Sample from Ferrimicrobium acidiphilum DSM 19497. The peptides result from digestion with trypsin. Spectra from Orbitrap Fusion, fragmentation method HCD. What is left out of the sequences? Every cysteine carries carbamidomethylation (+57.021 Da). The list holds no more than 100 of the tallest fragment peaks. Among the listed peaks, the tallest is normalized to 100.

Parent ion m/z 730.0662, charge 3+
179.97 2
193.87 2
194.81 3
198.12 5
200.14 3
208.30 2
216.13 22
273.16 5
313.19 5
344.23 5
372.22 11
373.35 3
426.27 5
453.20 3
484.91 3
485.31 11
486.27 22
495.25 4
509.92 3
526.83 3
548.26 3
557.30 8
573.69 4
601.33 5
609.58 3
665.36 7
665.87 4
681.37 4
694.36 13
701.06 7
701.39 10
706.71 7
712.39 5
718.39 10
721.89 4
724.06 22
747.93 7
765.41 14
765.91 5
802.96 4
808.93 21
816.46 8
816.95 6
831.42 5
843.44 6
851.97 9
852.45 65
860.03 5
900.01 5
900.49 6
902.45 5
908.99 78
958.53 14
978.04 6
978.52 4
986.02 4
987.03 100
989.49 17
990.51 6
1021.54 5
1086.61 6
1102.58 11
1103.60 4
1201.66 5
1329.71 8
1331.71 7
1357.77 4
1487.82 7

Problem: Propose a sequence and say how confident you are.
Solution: SKGVLSSSLGAVLSAHHAPGNAK
Confidence in the match: 0.99

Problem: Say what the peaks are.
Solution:
198.12	b2-H2O
200.14	y2-H2O
216.13	b2
273.16	b3
344.23	a4
372.22	b4
485.31	b5
486.27	y5
495.25	y10 2+
557.30	y6
601.33	y12 2+
665.36	y14 2+
694.36	y7
721.89	y15 2+
724.06	precursor-H2O 3+
747.93	b16 2+
765.41	y16 2+
808.93	y17 2+
816.46	b17 2+
831.42	y8
843.44	b18-NH3 2+
851.97	b18 2+
852.45	y18 2+
900.49	b19 2+
902.45	y9
908.99	y19 2+
958.53	y20 2+
978.04	y21-H2O 2+
978.52	y21-NH3 2+
986.02	b21 2+
987.03	y21 2+
989.49	y10
1021.54	b22 2+
1086.61	b12
1102.58	y11
1201.66	y12
1329.71	y14
1357.77	b15